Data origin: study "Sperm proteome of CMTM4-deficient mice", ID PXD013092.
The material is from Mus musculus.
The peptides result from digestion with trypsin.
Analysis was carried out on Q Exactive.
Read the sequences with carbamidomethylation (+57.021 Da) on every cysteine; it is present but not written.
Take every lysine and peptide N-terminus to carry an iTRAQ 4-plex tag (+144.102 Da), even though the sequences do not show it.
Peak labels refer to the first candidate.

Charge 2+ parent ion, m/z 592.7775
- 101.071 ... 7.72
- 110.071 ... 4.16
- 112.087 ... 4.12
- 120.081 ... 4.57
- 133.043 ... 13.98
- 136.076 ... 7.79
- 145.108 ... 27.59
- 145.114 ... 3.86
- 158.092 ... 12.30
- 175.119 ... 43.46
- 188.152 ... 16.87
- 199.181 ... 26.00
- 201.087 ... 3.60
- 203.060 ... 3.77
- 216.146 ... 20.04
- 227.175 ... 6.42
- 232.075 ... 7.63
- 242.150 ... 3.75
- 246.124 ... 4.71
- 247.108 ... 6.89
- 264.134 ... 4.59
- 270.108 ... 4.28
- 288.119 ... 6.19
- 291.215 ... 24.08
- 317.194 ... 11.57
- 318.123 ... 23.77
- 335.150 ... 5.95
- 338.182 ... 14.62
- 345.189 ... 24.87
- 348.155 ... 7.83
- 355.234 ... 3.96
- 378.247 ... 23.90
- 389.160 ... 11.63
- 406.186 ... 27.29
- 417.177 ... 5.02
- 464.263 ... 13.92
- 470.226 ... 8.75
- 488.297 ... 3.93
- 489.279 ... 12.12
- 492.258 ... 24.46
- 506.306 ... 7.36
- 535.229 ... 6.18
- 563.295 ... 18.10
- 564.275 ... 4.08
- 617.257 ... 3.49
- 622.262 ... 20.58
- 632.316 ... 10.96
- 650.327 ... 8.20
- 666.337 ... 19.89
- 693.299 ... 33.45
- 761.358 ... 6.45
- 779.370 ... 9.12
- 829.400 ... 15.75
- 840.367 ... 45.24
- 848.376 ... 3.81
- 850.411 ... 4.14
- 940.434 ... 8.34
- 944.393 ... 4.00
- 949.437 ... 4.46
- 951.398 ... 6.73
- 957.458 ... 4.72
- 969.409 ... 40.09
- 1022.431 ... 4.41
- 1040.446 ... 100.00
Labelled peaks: y7 = 840.367, y1 = 175.119, y8 = 969.409, y6 = 693.299, whole tag = 145.108, y3 = 406.186, b2 = 345.189, b3 = 492.258, y2-NH3 = 318.123, y5 = 622.262, b1 = 216.146, b4 = 563.295, a1 = 188.152, immonium C(cam) = 133.043, a3 = 464.263, y1-NH3 = 158.092, y3-NH3 = 389.160, a2 = 317.194, b5-H2O = 632.316, b6 = 779.370, b5 = 650.327, internal EFA = 348.155, internal AC = 232.075, y8-H2O = 951.398, b6-H2O = 761.358, internal ASE = 288.119, y4 = 535.229, y2 = 335.150, immonium F = 120.081, internal ASE-H2O = 270.108, b7 = 850.411, immonium R-NH3 = 112.087, internal EA = 201.087
Candidate: AEFASEACR (firm)
Theoretical neutral mass: 1183.5414 Da
Share of listed intensity explained: 60%
Backbone bonds with an ion: 8 of 8
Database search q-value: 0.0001
Protein match: Selenoprotein F (Selenof, Q9ERR7)
Position in protein: 31-39